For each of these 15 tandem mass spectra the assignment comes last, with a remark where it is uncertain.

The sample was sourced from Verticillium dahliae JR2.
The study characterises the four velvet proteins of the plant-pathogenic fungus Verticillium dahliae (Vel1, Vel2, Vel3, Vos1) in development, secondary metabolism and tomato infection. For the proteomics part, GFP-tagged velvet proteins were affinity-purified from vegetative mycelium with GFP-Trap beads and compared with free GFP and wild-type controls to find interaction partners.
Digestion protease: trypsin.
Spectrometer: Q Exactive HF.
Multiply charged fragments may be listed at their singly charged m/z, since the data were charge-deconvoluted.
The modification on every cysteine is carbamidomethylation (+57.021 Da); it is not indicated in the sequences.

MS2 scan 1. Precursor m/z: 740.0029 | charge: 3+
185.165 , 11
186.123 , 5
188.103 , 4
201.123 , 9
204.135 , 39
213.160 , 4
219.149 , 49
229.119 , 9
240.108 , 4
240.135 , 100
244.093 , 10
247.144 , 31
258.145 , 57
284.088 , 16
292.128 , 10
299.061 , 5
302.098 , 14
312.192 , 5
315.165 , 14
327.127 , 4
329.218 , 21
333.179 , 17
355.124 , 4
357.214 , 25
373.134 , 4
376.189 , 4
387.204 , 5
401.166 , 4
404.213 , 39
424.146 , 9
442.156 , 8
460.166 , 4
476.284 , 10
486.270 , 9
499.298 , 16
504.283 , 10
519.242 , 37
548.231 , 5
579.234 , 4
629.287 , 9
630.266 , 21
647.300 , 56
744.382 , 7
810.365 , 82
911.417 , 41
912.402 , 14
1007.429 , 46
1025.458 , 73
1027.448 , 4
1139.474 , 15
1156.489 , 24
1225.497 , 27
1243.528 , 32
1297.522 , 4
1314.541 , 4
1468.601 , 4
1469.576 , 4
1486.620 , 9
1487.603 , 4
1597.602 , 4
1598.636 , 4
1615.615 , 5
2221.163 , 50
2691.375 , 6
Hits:
- GSLVFVEGDASMNTYQDAEGK, probability 0.99
What each peak is:
m/z 204.135: y(2)
m/z 333.179: y(3)
m/z 404.213: y(4)
m/z 519.242: y(5)
m/z 647.300: y(6)
m/z 810.365: y(7)
m/z 911.417: y(8)
m/z 1025.458: y(9)
m/z 1156.489: y(10)
m/z 1243.528: y(11)
m/z 1486.620: y(14)
m/z 258.145: b(3)
m/z 357.214: b(4)
m/z 504.283: b(5)
m/z 186.123: y(2)-18
m/z 315.165: y(3)-18
m/z 629.287: y(6)-18
m/z 630.266: y(6)-17
m/z 1139.474: y(10)-17
m/z 1468.601: y(14)-18
m/z 1469.576: y(14)-17
m/z 1598.636: y(15)-17
m/z 240.135: b(3)-18
m/z 486.270: b(5)-18
m/z 329.218: a(4)
m/z 476.284: a(5)
m/z 185.165: internal LV-28
m/z 201.123: internal SL
m/z 213.160: internal LV
m/z 219.149: internal VF-28
m/z 229.119: internal VE
m/z 244.093: internal QD
m/z 247.144: internal VF
m/z 284.088: internal EGD-18
m/z 292.128: internal YQ
m/z 302.098: internal EGD
m/z 373.134: internal EGDA
m/z 376.189: internal FVE
m/z 401.166: internal VEGD

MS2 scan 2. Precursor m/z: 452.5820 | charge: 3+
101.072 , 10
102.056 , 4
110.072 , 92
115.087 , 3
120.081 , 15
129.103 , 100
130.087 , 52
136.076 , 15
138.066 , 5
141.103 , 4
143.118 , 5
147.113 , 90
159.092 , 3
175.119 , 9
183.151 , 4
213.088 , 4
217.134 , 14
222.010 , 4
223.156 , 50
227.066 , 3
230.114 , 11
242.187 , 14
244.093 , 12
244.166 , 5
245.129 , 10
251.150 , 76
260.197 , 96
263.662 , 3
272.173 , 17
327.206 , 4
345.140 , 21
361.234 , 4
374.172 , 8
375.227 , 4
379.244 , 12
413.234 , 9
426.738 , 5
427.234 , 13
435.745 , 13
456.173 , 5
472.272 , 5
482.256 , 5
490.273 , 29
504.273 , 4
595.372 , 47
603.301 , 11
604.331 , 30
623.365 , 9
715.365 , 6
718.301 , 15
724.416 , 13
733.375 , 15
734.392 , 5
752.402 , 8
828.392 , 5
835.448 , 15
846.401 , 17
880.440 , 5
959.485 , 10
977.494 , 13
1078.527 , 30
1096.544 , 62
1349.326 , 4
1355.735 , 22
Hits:
- HLKPFETQDIK, probability 0.99
What each peak is:
m/z 147.113: y(1)
m/z 260.197: y(2)
m/z 375.227: y(3)
m/z 604.331: y(5)
m/z 733.375: y(6)
m/z 880.440: y(7)
m/z 977.494: y(8)
m/z 251.150: b(2)
m/z 379.244: b(3)
m/z 623.365: b(5)
m/z 752.402: b(6)
m/z 427.234: b(7)^2
m/z 1096.544: b(9)
m/z 129.103: y(1)-18
m/z 130.087: y(1)-17
m/z 242.187: y(2)-18
m/z 715.365: y(6)-18
m/z 959.485: y(8)-18
m/z 361.234: b(3)-18
m/z 734.392: b(6)-18
m/z 835.448: b(7)-18
m/z 482.256: b(8)-18^2
m/z 1078.527: b(9)-18
m/z 223.156: a(2)
m/z 595.372: a(5)
m/z 724.416: a(6)
m/z 1355.735: p
m/z 217.134: internal PF-28
m/z 230.114: internal TQ
m/z 244.093: internal QD
m/z 245.129: internal PF
m/z 345.140: internal TQD
m/z 374.172: internal PFE
m/z 718.301: internal PFETQD
m/z 101.072: Q immonium
m/z 102.056: E immonium
m/z 110.072: H immonium
m/z 120.081: F immonium

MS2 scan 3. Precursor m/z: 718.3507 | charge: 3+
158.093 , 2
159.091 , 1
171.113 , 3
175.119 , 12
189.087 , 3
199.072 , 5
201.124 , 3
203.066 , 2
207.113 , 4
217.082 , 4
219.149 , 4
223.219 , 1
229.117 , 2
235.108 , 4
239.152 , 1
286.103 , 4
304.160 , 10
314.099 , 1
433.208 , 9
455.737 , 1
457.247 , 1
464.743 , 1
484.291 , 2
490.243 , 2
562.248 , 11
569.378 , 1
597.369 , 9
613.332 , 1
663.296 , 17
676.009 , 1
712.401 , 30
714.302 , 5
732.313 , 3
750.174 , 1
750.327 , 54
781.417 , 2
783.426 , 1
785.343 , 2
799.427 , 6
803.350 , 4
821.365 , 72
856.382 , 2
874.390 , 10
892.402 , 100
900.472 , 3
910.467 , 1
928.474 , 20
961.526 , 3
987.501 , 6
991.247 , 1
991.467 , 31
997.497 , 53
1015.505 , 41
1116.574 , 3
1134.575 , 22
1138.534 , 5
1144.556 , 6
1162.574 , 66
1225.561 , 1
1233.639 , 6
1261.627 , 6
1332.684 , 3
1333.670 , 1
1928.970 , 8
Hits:
- VRDLLDSESFVAASTEEER, probability 0.99
What each peak is:
m/z 175.119: y(1)
m/z 304.160: y(2)
m/z 433.208: y(3)
m/z 562.248: y(4)
m/z 663.296: y(5)
m/z 750.327: y(6)
m/z 821.365: y(7)
m/z 892.402: y(8)
m/z 991.467: y(9)
m/z 1138.534: y(10)
m/z 1225.561: y(11)
m/z 484.291: b(4)
m/z 597.369: b(5)
m/z 712.401: b(6)
m/z 799.427: b(7)
m/z 928.474: b(8)
m/z 464.743: b(8)^2
m/z 1015.505: b(9)
m/z 1162.574: b(10)
m/z 1261.627: b(11)
m/z 1332.684: b(12)
m/z 158.093: y(1)-17
m/z 732.313: y(6)-18
m/z 803.350: y(7)-18
m/z 874.390: y(8)-18
m/z 239.152: b(2)-17
m/z 781.417: b(7)-18
m/z 910.467: b(8)-18
m/z 455.737: b(8)-18^2
m/z 997.497: b(9)-18
m/z 1144.556: b(10)-18
m/z 569.378: a(5)
m/z 1134.575: a(10)
m/z 1233.639: a(11)
m/z 171.113: internal VA
m/z 189.087: internal ST
m/z 199.072: internal SE-18
m/z 201.124: internal DL-28
m/z 203.066: internal DS
m/z 207.113: internal SF-28
m/z 217.082: internal SE
m/z 229.117: internal DL
m/z 235.108: internal SF

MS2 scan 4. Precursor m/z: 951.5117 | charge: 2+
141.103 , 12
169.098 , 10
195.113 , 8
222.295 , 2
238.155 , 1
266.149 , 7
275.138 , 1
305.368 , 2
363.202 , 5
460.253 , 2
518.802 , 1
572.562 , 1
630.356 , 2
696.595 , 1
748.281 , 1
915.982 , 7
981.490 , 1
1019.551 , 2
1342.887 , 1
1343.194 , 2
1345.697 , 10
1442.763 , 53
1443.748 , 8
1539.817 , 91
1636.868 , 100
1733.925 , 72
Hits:
- APPPPPPTQFLEAVSPTR, probability 0.99
What each peak is:
m/z 630.356: y(6)
m/z 1019.551: y(9)
m/z 1345.697: y(12)
m/z 1539.817: y(14)
m/z 1636.868: y(15)
m/z 1733.925: y(16)
m/z 915.982: y(17)^2
m/z 169.098: b(2)
m/z 266.149: b(3)
m/z 363.202: b(4)
m/z 460.253: b(5)
m/z 1442.763: b(14)
m/z 141.103: a(2)
m/z 238.155: a(3)
m/z 195.113: internal PP

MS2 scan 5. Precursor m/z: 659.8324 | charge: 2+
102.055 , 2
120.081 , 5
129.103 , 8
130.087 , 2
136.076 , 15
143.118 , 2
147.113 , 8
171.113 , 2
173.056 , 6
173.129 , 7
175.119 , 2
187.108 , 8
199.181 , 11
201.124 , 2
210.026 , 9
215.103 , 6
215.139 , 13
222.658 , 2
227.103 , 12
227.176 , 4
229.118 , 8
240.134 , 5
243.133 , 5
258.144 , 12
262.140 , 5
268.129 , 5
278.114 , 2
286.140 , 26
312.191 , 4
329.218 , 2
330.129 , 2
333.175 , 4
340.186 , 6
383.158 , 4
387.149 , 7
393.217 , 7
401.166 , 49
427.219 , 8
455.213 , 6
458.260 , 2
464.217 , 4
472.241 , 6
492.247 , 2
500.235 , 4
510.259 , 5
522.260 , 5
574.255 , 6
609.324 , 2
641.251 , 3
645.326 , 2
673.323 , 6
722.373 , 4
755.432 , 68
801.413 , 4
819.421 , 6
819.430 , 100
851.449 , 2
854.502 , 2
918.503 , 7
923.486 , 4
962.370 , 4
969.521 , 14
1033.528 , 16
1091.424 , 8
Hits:
- DGIDVPSLEM[+15.9949]VK, probability 0.99
What each peak is:
m/z 147.113: y(1)
m/z 393.217: y(3)
m/z 522.260: y(4)
m/z 722.373: y(6)
m/z 819.430: y(7)
m/z 918.503: y(8)
m/z 1033.528: y(9)
m/z 173.056: b(2)
m/z 286.140: b(3)
m/z 401.166: b(4)
m/z 500.235: b(5)
m/z 129.103: y(1)-18
m/z 130.087: y(1)-17
m/z 329.218: y(3)-64
m/z 458.260: y(4)-64
m/z 755.432: y(7)-64
m/z 801.413: y(7)-18
m/z 854.502: y(8)-64
m/z 969.521: y(9)-64
m/z 268.129: b(3)-18
m/z 383.158: b(4)-18
m/z 258.144: a(3)
m/z 472.241: a(5)
m/z 143.118: internal GI-28
m/z 171.113: internal GI
m/z 173.129: internal SL-28
m/z 187.108: internal DV-28
m/z 201.124: internal SL
m/z 215.103: internal DV
m/z 215.139: internal LE-28
m/z 229.118: internal ID
m/z 243.133: internal LE
m/z 427.219: internal PSLE
m/z 574.255: internal PSLEM[+15.9949]
m/z 673.323: internal PSLEM[+15.9949]V
m/z 102.055: E immonium

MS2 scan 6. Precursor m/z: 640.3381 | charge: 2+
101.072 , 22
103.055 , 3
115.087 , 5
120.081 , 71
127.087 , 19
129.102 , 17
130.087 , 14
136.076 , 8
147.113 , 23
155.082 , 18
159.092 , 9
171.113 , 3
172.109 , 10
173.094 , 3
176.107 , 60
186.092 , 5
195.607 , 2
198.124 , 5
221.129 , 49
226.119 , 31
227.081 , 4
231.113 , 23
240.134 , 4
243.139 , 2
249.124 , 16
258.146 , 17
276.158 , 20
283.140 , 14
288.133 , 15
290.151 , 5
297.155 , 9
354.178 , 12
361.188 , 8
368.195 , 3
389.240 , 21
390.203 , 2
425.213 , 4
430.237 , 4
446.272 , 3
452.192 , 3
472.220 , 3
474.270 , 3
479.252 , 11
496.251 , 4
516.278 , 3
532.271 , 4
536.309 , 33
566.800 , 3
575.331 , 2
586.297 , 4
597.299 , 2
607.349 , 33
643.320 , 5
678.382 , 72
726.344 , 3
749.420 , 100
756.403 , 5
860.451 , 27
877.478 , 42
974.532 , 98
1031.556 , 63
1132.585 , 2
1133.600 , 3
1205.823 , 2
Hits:
- FTGPQAAAFLEK, probability 0.99
What each peak is:
m/z 147.113: y(1)
m/z 276.158: y(2)
m/z 389.240: y(3)
m/z 536.309: y(4)
m/z 607.349: y(5)
m/z 678.382: y(6)
m/z 749.420: y(7)
m/z 877.478: y(8)
m/z 974.532: y(9)
m/z 1031.556: y(10)
m/z 516.278: y(10)^2
m/z 566.800: y(11)^2
m/z 249.124: b(2)
m/z 129.102: y(1)-18
m/z 130.087: y(1)-17
m/z 258.146: y(2)-18
m/z 860.451: y(8)-17
m/z 430.237: y(8)-18^2
m/z 479.252: y(9)-17^2
m/z 231.113: b(2)-18
m/z 288.133: b(3)-18
m/z 221.129: a(2)
m/z 127.087: internal GP-28
m/z 155.082: internal GP
m/z 198.124: internal PQ-28
m/z 226.119: internal PQ
m/z 283.140: internal GPQ
m/z 290.151: internal AAF
m/z 297.155: internal PQA
m/z 354.178: internal GPQA
m/z 361.188: internal AAAF
m/z 368.195: internal PQAA
m/z 390.203: internal FLE
m/z 586.297: internal PQAAAF
m/z 101.072: Q immonium
m/z 120.081: F immonium

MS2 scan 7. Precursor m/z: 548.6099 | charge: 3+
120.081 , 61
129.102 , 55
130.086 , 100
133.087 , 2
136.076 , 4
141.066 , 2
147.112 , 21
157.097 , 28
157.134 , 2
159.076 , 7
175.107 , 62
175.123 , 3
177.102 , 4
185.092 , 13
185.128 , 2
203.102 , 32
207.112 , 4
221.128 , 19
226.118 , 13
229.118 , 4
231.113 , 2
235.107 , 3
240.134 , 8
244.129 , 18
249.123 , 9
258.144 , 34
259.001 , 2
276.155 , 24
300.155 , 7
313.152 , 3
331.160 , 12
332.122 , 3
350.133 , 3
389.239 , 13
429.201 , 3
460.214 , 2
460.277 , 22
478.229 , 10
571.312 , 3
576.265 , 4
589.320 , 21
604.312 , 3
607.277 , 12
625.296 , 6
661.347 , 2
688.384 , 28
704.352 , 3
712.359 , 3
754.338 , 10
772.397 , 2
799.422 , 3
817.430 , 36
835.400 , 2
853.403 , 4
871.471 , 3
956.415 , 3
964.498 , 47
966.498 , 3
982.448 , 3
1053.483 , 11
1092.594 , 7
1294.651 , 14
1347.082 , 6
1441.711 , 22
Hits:
- TTFSDKFEVEAIEK, probability 0.99
What each peak is:
m/z 147.112: y(1)
m/z 276.155: y(2)
m/z 389.239: y(3)
m/z 460.277: y(4)
m/z 589.320: y(5)
m/z 688.384: y(6)
m/z 817.430: y(7)
m/z 964.498: y(8)
m/z 1092.594: y(9)
m/z 604.312: y(10)^2
m/z 1294.651: y(11)
m/z 1441.711: y(12)
m/z 203.102: b(2)
m/z 129.102: y(1)-18
m/z 130.086: y(1)-17
m/z 258.144: y(2)-18
m/z 571.312: y(5)-18
m/z 799.422: y(7)-18
m/z 712.359: y(12)-18^2
m/z 185.092: b(2)-18
m/z 175.107: a(2)
m/z 157.134: internal AI-28
m/z 185.128: internal AI
m/z 207.112: internal FS-28
m/z 221.128: internal TF-28
m/z 229.118: internal EV
m/z 231.113: internal TF-18
m/z 235.107: internal FS
m/z 244.129: internal DK
m/z 249.123: internal TF
m/z 300.155: internal VEA
m/z 313.152: internal SDK-18
m/z 331.160: internal SDK
m/z 332.122: internal FSD-18
m/z 350.133: internal FSD
m/z 429.201: internal EVEA
m/z 478.229: internal FSDK
m/z 120.081: F immonium

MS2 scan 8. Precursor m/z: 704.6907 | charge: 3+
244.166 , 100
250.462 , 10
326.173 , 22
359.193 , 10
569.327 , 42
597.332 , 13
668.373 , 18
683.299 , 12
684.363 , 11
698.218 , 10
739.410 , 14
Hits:
- KNSPVAAATTSSANQDPLDPK, probability 0.90
What each peak is:
m/z 244.166: y(2)
m/z 359.193: y(3)
m/z 569.327: y(5)
m/z 684.363: y(6)
m/z 597.332: b(6)
m/z 668.373: b(7)
m/z 739.410: b(8)
m/z 326.173: b(7)-17^2

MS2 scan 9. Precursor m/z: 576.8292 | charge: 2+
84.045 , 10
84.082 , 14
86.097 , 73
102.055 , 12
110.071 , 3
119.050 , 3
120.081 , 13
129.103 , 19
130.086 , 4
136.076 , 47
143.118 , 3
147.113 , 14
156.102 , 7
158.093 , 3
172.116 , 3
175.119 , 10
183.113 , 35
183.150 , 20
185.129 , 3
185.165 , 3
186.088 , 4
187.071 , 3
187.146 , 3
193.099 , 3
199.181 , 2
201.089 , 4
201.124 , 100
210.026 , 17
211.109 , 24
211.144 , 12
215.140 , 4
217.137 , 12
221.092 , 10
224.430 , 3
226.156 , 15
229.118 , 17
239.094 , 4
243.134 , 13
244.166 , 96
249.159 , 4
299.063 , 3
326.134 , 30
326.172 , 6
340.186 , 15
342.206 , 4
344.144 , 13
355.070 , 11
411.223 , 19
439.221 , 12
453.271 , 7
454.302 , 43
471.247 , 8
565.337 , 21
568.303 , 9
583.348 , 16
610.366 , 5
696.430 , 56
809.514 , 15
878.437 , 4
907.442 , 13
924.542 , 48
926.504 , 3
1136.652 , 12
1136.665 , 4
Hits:
- EVDIIEPIPK, probability 0.99
What each peak is:
m/z 147.113: y(1)
m/z 244.166: y(2)
m/z 454.302: y(4)
m/z 583.348: y(5)
m/z 696.430: y(6)
m/z 809.514: y(7)
m/z 924.542: y(8)
m/z 229.118: b(2)
m/z 344.144: b(3)
m/z 129.103: y(1)-18
m/z 130.086: y(1)-17
m/z 226.156: y(2)-18
m/z 565.337: y(5)-18
m/z 211.109: b(2)-18
m/z 326.134: b(3)-18
m/z 439.221: b(4)-18
m/z 102.055: a(1)
m/z 201.124: a(2)
m/z 183.150: internal PI-28
m/z 211.144: internal PI
m/z 215.140: internal IE-28
m/z 243.134: internal IE
m/z 340.186: internal IEP
m/z 453.271: internal IIEP
m/z 471.247: internal DIIE
m/z 84.045: E-18 immonium
m/z 84.082: K-17 immonium
m/z 86.097: L/I immonium

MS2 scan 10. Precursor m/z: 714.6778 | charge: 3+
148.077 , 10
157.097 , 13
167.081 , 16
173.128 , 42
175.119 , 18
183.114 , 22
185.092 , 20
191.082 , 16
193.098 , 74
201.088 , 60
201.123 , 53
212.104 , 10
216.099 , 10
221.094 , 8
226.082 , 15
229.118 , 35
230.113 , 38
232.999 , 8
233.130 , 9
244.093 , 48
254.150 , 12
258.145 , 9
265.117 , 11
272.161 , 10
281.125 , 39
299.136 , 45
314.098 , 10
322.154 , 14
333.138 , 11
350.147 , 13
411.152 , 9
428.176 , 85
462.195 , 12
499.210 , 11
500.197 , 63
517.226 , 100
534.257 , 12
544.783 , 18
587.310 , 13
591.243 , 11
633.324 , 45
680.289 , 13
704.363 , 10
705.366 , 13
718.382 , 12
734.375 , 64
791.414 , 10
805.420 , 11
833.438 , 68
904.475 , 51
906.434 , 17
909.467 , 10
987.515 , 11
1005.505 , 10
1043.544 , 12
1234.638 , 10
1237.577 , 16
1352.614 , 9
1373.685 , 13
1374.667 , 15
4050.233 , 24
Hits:
- SIKEEFVATTQVEYPSNEA, probability 0.99
What each peak is:
m/z 333.138: y(3)
m/z 517.226: y(5)
m/z 680.289: y(6)
m/z 201.123: b(2)
m/z 587.310: b(5)
m/z 734.375: b(6)
m/z 833.438: b(7)
m/z 904.475: b(8)
m/z 1005.505: b(9)
m/z 1234.638: b(11)
m/z 201.088: y(2)-18
m/z 499.210: y(5)-18
m/z 500.197: y(5)-17
m/z 183.114: b(2)-18
m/z 987.515: b(9)-18
m/z 544.783: b(10)-18^2
m/z 173.128: a(2)
m/z 157.097: internal PS-28
m/z 167.081: internal PS-18
m/z 185.092: internal PS
m/z 212.104: internal TQ-18
m/z 216.099: internal NE-28
m/z 226.082: internal NE-18
m/z 229.118: internal VE
m/z 230.113: internal TQ
m/z 244.093: internal NE
m/z 254.150: internal VAT-18
m/z 258.145: internal KE
m/z 272.161: internal VAT
m/z 281.125: internal PSN-18
m/z 299.136: internal PSN
m/z 428.176: internal PSNE
m/z 462.195: internal YPSN
m/z 534.257: internal KEEF

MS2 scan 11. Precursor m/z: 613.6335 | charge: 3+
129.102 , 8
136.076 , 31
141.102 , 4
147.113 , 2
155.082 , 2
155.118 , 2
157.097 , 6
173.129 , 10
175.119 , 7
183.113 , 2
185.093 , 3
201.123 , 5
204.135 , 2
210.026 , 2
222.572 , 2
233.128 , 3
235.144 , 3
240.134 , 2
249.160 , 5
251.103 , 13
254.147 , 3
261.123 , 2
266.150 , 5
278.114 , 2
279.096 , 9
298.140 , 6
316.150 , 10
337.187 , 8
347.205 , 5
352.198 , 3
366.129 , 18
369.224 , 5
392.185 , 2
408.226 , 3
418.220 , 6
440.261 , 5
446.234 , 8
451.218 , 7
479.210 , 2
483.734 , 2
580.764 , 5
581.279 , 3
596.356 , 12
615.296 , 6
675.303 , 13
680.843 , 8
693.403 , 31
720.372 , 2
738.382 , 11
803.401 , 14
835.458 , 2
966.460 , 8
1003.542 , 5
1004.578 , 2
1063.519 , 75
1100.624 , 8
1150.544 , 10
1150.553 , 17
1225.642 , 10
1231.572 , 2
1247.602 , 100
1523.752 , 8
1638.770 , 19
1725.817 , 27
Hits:
- LSDYLPSPYKNDEAAR, probability 0.99
What each peak is:
m/z 175.119: y(1)
m/z 446.234: y(4)
m/z 675.303: y(6)
m/z 803.401: y(7)
m/z 966.460: y(8)
m/z 483.734: y(8)^2
m/z 1063.519: y(9)
m/z 1150.553: y(10)
m/z 1247.602: y(11)
m/z 680.843: y(12)^2
m/z 1523.752: y(13)
m/z 1638.770: y(14)
m/z 1725.817: y(15)
m/z 201.123: b(2)
m/z 316.150: b(3)
m/z 479.210: b(4)
m/z 615.296: y(11)-18^2
m/z 183.113: b(2)-18
m/z 298.140: b(3)-18
m/z 173.129: a(2)
m/z 451.218: a(4)
m/z 157.097: internal PS-28
m/z 185.093: internal PS
m/z 233.128: internal PY-28
m/z 251.103: internal DY-28
m/z 261.123: internal PY
m/z 279.096: internal DY
m/z 366.129: internal SDY
m/z 136.076: Y immonium

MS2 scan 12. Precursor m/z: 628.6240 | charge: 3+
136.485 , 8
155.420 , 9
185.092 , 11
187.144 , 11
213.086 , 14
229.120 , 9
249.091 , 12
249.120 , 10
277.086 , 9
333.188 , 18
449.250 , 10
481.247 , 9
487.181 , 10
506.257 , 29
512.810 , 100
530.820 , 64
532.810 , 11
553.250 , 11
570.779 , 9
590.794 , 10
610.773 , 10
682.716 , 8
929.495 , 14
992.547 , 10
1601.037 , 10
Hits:
- M[+15.9949]EGVDIFDM[+15.9949]RPLDASR, probability 0.60
What each peak is:
m/z 333.188: y(3)
m/z 481.247: y(8)^2
m/z 277.086: b(2)
m/z 449.250: y(8)-64^2
m/z 213.086: b(2)-64
m/z 249.091: a(2)

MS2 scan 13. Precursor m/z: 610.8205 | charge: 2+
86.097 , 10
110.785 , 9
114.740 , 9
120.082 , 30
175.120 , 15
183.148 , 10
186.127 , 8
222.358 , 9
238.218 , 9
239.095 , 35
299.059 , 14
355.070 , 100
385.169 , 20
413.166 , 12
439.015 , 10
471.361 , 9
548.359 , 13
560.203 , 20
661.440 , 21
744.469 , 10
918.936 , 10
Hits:
- [-17.0265]-QSDVM[+15.9949]LFLLR, probability 0.90
What each peak is:
m/z 175.120: y(1)
m/z 548.359: y(4)
m/z 661.440: y(5)
m/z 413.166: b(4)
m/z 560.203: b(5)
m/z 385.169: a(4)
m/z 86.097: L/I immonium
m/z 120.082: F immonium

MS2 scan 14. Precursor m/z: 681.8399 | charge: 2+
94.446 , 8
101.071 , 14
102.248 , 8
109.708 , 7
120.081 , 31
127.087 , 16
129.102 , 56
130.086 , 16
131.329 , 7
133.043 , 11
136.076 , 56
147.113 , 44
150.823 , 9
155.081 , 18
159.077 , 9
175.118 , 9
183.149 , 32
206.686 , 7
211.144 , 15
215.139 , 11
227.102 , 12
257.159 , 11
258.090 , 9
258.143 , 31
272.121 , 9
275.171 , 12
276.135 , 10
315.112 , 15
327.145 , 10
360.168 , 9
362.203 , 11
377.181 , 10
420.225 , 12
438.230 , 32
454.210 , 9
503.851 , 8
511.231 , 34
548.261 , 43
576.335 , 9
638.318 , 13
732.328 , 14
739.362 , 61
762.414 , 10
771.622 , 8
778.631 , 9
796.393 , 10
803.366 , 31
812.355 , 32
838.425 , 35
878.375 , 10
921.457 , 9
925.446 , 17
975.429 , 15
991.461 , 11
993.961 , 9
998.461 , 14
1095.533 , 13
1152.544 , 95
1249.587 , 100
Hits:
- LPGPCVTAEYQK, probability 0.99
What each peak is:
m/z 147.113: y(1)
m/z 275.171: y(2)
m/z 438.230: y(3)
m/z 638.318: y(5)
m/z 739.362: y(6)
m/z 838.425: y(7)
m/z 998.461: y(8)
m/z 548.261: y(9)^2
m/z 1152.544: y(10)
m/z 1249.587: y(11)
m/z 211.144: b(2)
m/z 925.446: b(9)
m/z 129.102: y(1)-18
m/z 130.086: y(1)-17
m/z 257.159: y(2)-18
m/z 258.143: y(2)-17
m/z 420.225: y(3)-18
m/z 183.149: a(2)
m/z 127.087: internal PG-28
m/z 155.081: internal PG
m/z 258.090: internal PC
m/z 315.112: internal GPC
m/z 511.231: internal PGPCV
m/z 101.071: Q immonium
m/z 133.043: C(cam) immonium
m/z 136.076: Y immonium

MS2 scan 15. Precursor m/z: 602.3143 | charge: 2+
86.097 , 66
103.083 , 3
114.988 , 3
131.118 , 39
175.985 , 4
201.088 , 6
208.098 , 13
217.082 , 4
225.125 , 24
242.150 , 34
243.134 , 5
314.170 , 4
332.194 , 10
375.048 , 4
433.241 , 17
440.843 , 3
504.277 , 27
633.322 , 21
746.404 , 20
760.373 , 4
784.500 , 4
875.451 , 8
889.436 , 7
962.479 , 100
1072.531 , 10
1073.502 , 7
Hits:
- LQSELEATNAK, probability 0.99
What each peak is:
m/z 332.194: y(3)
m/z 433.241: y(4)
m/z 504.277: y(5)
m/z 633.322: y(6)
m/z 746.404: y(7)
m/z 875.451: y(8)
m/z 962.479: y(9)
m/z 242.150: b(2)
m/z 1072.531: y(10)-18
m/z 1073.502: y(10)-17
m/z 225.125: b(2)-17
m/z 201.088: internal EA
m/z 217.082: internal SE
m/z 243.134: internal EL
m/z 314.170: internal LEA
m/z 86.097: L/I immonium